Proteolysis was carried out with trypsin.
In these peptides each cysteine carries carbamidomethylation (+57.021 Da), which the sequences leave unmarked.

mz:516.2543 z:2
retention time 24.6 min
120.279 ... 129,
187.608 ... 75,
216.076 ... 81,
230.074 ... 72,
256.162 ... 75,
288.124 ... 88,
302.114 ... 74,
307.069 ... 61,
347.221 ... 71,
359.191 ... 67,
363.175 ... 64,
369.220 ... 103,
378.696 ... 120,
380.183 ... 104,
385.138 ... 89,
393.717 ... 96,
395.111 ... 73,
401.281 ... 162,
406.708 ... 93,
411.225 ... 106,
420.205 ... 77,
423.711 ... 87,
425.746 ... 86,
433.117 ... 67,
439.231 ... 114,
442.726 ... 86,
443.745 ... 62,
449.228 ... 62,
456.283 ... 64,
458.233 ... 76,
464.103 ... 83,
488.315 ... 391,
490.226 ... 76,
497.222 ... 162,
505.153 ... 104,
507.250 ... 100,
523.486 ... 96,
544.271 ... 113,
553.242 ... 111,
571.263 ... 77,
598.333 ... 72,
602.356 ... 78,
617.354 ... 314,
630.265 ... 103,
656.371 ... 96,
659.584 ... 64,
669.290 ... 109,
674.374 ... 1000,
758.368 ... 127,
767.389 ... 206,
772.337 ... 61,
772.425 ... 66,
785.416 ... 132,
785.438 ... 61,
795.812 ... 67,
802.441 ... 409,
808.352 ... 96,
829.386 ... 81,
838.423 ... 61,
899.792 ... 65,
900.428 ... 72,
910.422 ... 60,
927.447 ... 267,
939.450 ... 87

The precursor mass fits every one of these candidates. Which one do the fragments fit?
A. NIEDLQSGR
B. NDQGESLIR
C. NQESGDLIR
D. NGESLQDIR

Choose B, NDQGESLIR.

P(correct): 0.99
Annotated peaks: y6+ (674.374); y7+ (802.441); y4+ (488.315); y5+ (617.354); y3+ (401.281); p-H2O++ (507.250); y6-H2O+ (656.371); b2+ (230.074); y8-NH3+ (900.428)